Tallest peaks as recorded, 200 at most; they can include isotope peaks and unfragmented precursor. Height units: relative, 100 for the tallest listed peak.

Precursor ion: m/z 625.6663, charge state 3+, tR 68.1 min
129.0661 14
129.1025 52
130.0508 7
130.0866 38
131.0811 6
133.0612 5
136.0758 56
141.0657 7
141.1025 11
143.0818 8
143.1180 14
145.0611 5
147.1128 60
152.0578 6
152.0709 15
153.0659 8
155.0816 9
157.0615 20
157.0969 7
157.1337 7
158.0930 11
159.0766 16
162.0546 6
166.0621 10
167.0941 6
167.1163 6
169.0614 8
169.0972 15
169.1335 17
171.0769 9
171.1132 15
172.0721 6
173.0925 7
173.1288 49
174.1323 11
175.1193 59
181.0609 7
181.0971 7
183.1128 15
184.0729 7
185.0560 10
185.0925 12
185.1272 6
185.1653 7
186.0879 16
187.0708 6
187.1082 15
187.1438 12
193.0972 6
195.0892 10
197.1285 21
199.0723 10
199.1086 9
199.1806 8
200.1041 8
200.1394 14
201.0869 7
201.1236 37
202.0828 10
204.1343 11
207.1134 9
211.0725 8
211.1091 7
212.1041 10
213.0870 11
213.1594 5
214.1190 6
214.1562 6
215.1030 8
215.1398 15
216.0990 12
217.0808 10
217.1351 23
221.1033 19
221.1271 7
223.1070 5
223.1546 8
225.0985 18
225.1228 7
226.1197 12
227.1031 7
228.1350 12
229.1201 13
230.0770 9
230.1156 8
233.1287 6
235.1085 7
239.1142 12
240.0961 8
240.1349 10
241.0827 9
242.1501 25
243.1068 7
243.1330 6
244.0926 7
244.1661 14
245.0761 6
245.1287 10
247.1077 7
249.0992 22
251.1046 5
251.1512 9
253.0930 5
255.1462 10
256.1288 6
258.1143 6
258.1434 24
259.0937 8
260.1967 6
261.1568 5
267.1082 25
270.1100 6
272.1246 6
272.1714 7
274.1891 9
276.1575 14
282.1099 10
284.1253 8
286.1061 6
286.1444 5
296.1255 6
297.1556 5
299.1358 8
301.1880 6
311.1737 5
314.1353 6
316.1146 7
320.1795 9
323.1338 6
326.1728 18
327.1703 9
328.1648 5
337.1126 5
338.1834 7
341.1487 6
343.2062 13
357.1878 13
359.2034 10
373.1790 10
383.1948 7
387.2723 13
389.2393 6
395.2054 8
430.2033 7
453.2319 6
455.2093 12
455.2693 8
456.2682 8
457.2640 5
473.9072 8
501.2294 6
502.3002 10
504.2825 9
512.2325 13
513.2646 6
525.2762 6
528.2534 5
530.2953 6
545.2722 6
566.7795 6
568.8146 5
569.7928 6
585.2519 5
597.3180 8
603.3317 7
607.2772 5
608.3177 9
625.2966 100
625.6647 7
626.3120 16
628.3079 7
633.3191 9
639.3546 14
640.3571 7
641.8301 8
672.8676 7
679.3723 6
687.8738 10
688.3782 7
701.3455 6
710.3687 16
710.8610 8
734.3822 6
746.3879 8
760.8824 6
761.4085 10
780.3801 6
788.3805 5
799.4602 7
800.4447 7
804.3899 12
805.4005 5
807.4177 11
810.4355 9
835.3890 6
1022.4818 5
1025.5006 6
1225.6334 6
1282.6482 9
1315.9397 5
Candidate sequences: {"GAILTHGSLSNNAHDIVR": "high"}
Modifications: none
Formula: C79H131N27O26
Calculated mass: 1873.9759 Da
Error: +0.6 ppm
Intensity explained: 11%
Backbone bonds with an ion: 11 of 17
Protein's organism: Caenorhabditis elegans
Order taken from the database: G1-A2, T5-H6, S8-L9, S10-A13
Peak annotations: 175.1193 is y1; 274.1891 is y2; 387.2723 is y3; 502.3002 is y4; 639.3546 is y5; 320.1795 is y5 2+; 513.2646 is y9 2+; 1225.6334 is y11; 1282.6482 is y12; 641.8301 is y12 2+; 760.8824 is y14 2+; 129.0661 is b2; 242.1501 is b3; 158.0930 is y1-NH3; 311.1737 is y5-H2O 2+; 807.4177 is y7-NH3; 633.3191 is y12-NH3 2+; 214.1562 is a3; 625.6647 is precursor 3+; 640.3571 is y5 13C

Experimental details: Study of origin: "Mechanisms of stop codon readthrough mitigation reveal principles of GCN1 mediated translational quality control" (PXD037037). The study's record names Caenorhabditis elegans and Homo sapiens. Digestion was done with trypsin. Instrument: Q Exactive HF (fragmentation by HCD).